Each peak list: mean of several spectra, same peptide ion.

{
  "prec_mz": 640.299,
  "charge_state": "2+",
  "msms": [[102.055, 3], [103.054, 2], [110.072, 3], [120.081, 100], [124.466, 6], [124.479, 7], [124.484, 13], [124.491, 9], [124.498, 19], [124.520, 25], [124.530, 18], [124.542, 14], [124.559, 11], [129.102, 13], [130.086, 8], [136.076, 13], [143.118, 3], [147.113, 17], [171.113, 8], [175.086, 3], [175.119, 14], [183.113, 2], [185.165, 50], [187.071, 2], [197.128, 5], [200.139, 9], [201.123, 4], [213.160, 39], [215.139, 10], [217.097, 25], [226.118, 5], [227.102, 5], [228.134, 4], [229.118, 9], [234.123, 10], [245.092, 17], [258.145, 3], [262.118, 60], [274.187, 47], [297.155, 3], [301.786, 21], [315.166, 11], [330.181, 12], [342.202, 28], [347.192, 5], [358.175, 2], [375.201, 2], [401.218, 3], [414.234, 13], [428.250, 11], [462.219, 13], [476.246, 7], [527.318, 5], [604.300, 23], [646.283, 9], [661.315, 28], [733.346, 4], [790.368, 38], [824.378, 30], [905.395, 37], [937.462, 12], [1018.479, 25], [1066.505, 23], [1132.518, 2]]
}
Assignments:
175.119,y1 +R
274.187,y2 +V
476.246,y4 +SD
604.300,y5 +Q
733.346,y6 +E
790.368,y7 +G
905.395,y8 +D
1018.479,y9 +L
1132.518,y10 +N
262.118,b2 +FN
375.201,b3 +L
245.092,b2-NH3
358.175,b3-NH3
234.123,a2
102.055,Imm-E
120.081,Imm-F
Suggested sequence: FNLDGEQSDVR
P(correct): 99%
Next best: nothing close
Modified residues: none; Molecular formula: C53H82N16O21; Monoisotopic mass: 1278.5840 Da; Protein match: Aldose 1-epimerase (galM, P0A9C3); Protein's organism: Escherichia coli; Residues whose order the peaks leave open: S8-D9

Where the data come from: Sample origin: Escherichia coli. The technique used to fragment the peptides was HCD.